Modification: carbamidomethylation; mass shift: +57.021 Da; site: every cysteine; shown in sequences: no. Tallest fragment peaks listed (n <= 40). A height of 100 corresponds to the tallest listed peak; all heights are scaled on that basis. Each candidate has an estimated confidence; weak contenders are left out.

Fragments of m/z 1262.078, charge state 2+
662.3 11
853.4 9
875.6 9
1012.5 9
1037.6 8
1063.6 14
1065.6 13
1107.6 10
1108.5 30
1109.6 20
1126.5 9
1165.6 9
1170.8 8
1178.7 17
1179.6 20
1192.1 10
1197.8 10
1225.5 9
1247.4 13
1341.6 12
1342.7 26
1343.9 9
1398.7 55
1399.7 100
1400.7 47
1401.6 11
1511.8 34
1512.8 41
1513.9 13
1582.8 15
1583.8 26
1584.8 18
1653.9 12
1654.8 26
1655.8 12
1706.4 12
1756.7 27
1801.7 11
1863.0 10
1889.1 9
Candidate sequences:
1) YSEAANSFAALGYDGMNVMAEAIK (probable, 90%)
Calculated monoisotopic mass: 2522.1458 Da; Matched intensity: 35%; Precursor neutral mass: 2522.141 Da
Fragment assignments: y6 at 662.3 | b8-NH3 at 853.4 | y8 at 875.6 | b10 at 1012.5 | y10 at 1063.6 | b11-H2O at 1107.6 | b11-NH3 at 1108.5 | b11-NH3 M+1 at 1109.6 | b12-NH3 at 1165.6 | y11 at 1178.7 | y12 at 1341.6 | y13 at 1398.7 | y14 at 1511.8 | y15 at 1582.8 | y16 at 1653.9

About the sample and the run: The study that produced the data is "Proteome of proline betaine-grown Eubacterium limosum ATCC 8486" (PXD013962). In terms of species, the sample is from Eubacterium limosum. Sample conditions: strain: ATCC 8486; material: cells; medium: defined medium with 50 mM proline betaine; treatment: growth substrate proline betaine. The peptides come from proteins digested with trypsin. Spectra from Orbitrap Fusion. Low-resolution MS/MS; allow 0.5 m/z on fragment masses.